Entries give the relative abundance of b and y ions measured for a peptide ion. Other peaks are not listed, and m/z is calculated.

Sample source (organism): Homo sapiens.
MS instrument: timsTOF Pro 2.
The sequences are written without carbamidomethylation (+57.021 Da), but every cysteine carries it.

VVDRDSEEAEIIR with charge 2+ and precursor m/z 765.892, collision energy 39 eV
(314.171 39) = b3
(401.287 69) = y3
(470.272 45) = b4
(530.330 36) = y4
(585.299 29) = b5
(601.367 85) = y5
(672.331 50) = b6
(730.409 100) = y6
(801.374 34) = b7
(859.452 34) = y7
(930.416 60) = b8
(946.484 48) = y8
(1001.453 39) = b9
(1061.511 41) = y9
(1130.496 82) = b10
(1243.580 54) = b11
(1356.664 48) = b12

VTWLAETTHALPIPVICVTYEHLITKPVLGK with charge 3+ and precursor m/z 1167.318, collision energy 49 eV
(317.218 19) = y3
(387.203 44) = b3
(500.287 21) = b4
(513.340 67) = y5
(571.324 38) = b5
(617.880 27) = y11 2+
(641.434 20) = y6
(660.851 45) = b12 2+
(742.482 43) = y7
(749.935 100) = y13 2+
(765.919 29) = b14 2+
(801.414 28) = b7
(855.566 40) = y8
(902.462 29) = b8
(1034.087 38) = y18 2+
(1039.521 4) = b9
(1090.629 41) = y19 2+
(1105.709 17) = y10
(1110.558 23) = b10
(1139.156 31) = y20 2+
(1195.698 9) = y21 2+
(1223.642 38) = b11
(1231.216 44) = y22 2+
(1234.752 25) = y11
(1323.193 30) = b23 2+
(1350.270 43) = y24 2+
(1397.815 18) = y12
(1433.779 18) = b13

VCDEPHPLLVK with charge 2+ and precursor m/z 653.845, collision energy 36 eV
(246.181 30) = y2
(359.265 43) = y3
(375.133 38) = b3
(472.349 12) = y4
(504.176 21) = b4
(569.402 55) = y5
(601.229 10) = b5
(706.461 26) = y6
(738.288 37) = b6
(803.514 100) = y7
(835.340 19) = b7
(932.556 40) = y8
(948.424 30) = b8
(1047.583 31) = y9
(1061.508 19) = b9
(1160.577 18) = b10
(1207.614 20) = y10

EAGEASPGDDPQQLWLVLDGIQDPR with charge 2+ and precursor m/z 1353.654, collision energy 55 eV
(272.172 87) = y2
(458.188 51) = b5
(515.257 40) = y4
(545.220 100) = b6
(685.363 41) = y6
(800.390 59) = y7
(913.474 59) = y8
(929.348 67) = b10
(1012.542 52) = y9
(1125.626 20) = y10
(1282.518 61) = b13
(1311.706 14) = y11
(1395.602 33) = b14
(1581.682 36) = b15

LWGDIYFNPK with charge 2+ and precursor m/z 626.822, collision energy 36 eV
(244.166 21) = y2
(300.171 36) = b2
(357.192 21) = b3
(358.208 35) = y3
(472.219 21) = b4
(505.277 53) = y4
(668.340 61) = y5
(781.424 19) = y6
(896.451 24) = y7
(953.473 100) = y8
(1009.478 21) = b8
(1139.552 19) = y9

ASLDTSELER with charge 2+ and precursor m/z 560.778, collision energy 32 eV
(417.246 49) = y3
(633.320 100) = y5
(734.368 48) = y6
(849.395 85) = y7
(946.436 30) = b9
(962.479 33) = y8
(1049.511 31) = y9

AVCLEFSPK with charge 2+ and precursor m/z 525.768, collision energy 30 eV
(607.309 76) = y5
(720.339 100) = b6
(720.393 51) = y6
(880.423 91) = y7
(979.492 45) = y8

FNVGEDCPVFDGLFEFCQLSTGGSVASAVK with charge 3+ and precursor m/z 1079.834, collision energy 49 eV
(262.119 70) = b2
(317.218 51) = y3
(475.287 48) = y5
(547.251 42) = b5
(661.388 24) = y7
(662.278 26) = b6
(682.846 46) = y14 2+
(718.409 42) = y8
(775.431 80) = y9
(822.309 27) = b7
(876.479 100) = y10
(963.511 53) = y11
(1018.430 13) = b9
(1076.595 32) = y12
(1110.536 48) = y21 2+
(1204.653 23) = y13
(1208.596 68) = y23 2+
(1280.525 39) = b11
(1337.547 31) = b12
(1364.684 46) = y14
(1511.752 22) = y15

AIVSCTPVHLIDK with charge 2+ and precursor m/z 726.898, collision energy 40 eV
(262.140 100) = y2
(371.229 32) = b4
(488.308 41) = y4
(625.367 97) = y5
(821.488 37) = y7
(922.536 75) = y8
(965.487 18) = b9
(1082.566 84) = y9
(1169.598 10) = y10
(1268.667 97) = y11

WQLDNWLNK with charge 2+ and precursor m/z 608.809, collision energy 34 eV
(261.156 100) = y2
(315.145 55) = b2
(374.240 52) = y3
(428.229 28) = b3
(543.256 44) = b4
(560.319 48) = y4
(674.362 5) = y5
(789.389 63) = y6
(843.378 43) = b6
(902.473 94) = y7
(1030.532 60) = y8

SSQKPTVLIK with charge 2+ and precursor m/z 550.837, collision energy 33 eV
(373.281 47) = y3
(629.325 100) = b6
(670.450 97) = y6
(728.394 77) = b7
(798.545 66) = y7
(841.478 50) = b8

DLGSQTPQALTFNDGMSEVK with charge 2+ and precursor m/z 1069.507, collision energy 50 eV
(373.172 60) = b4
(375.224 47) = y3
(501.230 93) = b5
(602.278 39) = b6
(827.389 100) = b8
(898.427 42) = b9
(1011.511 91) = b10

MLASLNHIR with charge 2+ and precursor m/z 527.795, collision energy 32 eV
(425.262 22) = y3
(539.305 56) = y4
(652.389 45) = y5
(739.421 37) = y6
(810.458 100) = y7
(923.542 28) = y8

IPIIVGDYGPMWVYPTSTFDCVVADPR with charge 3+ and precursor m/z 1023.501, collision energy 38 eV
(324.228 37) = b3
(387.199 36) = y3
(458.236 52) = y4
(536.381 36) = b5
(557.304 35) = y5
(732.843 83) = y13 2+
(814.375 88) = y14 2+
(928.514 45) = b9
(931.430 100) = y8
(1022.469 63) = y17 2+
(1078.499 65) = y9
(1156.607 54) = b11
(1181.038 51) = y20 2+
(1266.578 29) = y11
(1342.686 27) = b12
(1367.626 58) = y12
(1441.755 15) = b13
(1464.679 45) = y13
(1604.818 53) = b14